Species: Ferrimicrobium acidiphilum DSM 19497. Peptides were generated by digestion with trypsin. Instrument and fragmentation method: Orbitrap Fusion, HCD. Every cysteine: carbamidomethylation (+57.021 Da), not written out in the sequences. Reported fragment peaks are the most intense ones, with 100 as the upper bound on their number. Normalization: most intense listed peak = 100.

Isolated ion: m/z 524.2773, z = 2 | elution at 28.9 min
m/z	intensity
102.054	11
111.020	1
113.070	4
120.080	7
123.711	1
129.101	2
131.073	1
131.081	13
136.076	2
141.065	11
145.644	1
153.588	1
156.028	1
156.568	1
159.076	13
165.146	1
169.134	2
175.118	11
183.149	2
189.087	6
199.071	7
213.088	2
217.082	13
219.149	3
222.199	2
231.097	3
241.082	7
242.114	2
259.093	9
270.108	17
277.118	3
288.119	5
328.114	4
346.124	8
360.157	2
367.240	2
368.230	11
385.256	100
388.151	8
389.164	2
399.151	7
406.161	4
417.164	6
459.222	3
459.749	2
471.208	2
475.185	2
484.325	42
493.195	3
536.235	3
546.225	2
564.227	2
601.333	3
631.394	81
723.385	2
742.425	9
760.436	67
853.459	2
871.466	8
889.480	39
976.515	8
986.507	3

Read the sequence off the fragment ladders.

Precursor neutral mass is 1046.540 Da (m/z 524.2773, charge state 2+).

Reading from the C-terminal end, the y series starts at water plus a proton (19.018):
y1 175.118: +156.100 = R
y3 385.256: +210.138 = possibly L/I + P
y4 484.325: +99.069 = V
y5 631.394: +147.069 = F
y6 760.436: +129.042 = E
y7 889.480: +129.044 = E
y8 976.515: +87.035 = S
Intact peptide (MH+) less the final y ion: 71.03 = A

b-ion series, N-terminus onward, starting at 1.007 (a proton):
b2 159.076: +158.069 = possibly A + S, or G + T
b3 288.119: +129.043 = E
b4 417.164: +129.045 = E
b5 564.227: +147.063 = F

What the steps support is ASEEFV<210.138>R; they leave the rest open.

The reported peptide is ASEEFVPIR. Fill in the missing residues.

- PI: calculated 210.137, observed 210.138
Whole peptide: calculated 1046.540 Da, measured 1046.540.

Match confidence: secure, 99%
Peak labels:
- y1, 175.118
- y3, 385.256
- y4, 484.325
- y5, 631.394
- y6, 760.436
- y7, 889.480
- y8, 976.515
- b2, 159.076
- b3, 288.119
- b4, 417.164
- b5, 564.227
- y3-NH3, 368.230
- y6-H2O, 742.425
- y7-H2O, 871.466
- b2-H2O, 141.065
- b3-H2O, 270.108
- b4-H2O, 399.151
- b5-H2O, 546.225
- a2, 131.081
- a4, 389.164
- a5, 536.235
- int. SE-CO, 189.087
- int. SE-H2O, 199.071
- int. SE, 217.082
- int. EE-CO, 231.097
- int. EE-H2O, 241.082
- int. EE, 259.093
- int. EF, 277.118
- int. SEE-H2O, 328.114
- int. SEE, 346.124
- int. EEF-H2O, 388.151
- int. EEF, 406.161
- int. SEEF, 493.195
- Imm-E, 102.054
- Imm-F, 120.080